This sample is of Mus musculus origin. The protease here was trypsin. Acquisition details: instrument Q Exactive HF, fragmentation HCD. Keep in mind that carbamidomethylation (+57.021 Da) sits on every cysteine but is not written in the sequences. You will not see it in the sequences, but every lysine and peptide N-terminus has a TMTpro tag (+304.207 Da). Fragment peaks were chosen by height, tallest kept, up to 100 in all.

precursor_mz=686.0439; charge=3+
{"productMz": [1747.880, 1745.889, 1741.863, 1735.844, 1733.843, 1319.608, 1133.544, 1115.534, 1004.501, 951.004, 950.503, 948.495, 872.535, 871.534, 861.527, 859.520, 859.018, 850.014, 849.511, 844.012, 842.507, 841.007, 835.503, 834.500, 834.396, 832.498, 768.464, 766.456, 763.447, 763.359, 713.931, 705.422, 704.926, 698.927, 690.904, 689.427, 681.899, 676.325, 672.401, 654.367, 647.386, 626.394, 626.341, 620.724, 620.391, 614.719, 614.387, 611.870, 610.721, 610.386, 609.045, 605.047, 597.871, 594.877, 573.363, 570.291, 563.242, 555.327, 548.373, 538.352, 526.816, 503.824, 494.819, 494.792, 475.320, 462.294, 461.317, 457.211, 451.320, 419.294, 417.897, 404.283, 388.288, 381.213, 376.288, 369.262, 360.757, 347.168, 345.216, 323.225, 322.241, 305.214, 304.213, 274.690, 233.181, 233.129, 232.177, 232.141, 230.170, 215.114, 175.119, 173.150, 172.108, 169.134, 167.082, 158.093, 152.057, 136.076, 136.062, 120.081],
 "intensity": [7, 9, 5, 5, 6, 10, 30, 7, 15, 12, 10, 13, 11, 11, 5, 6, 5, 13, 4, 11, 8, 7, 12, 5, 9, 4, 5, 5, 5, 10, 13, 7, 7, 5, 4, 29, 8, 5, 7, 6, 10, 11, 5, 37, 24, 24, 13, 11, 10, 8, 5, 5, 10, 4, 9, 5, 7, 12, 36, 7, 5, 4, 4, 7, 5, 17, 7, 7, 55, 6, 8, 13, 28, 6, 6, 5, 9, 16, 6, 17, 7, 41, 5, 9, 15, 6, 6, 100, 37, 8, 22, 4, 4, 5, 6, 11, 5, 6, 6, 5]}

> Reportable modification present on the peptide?
Negative.

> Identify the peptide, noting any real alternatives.
1. KADEGLASLSEDGR (99%)

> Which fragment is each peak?
y1-17 (158.093) | y1 (175.119) | y2-17 (215.114) | y2 (232.141) | tag ion (305.214) | y3 (347.168) | b1^2+ (369.262) | b3^2+ (462.294) | b4^2+ (526.816) | b5^2+ (555.327) | y5 (563.242) | b6^2+ (611.870) | b7^2+ (647.386) | y6 (676.325) | b8-18^2+ (681.899) | b8^2+ (690.904) | y7 (763.359) | y8 (834.396) | y10 (1004.501) | y11-18 (1115.534) | y11 (1133.544) | y13 (1319.608)

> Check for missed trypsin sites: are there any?
Number missed: 1, directly after K1.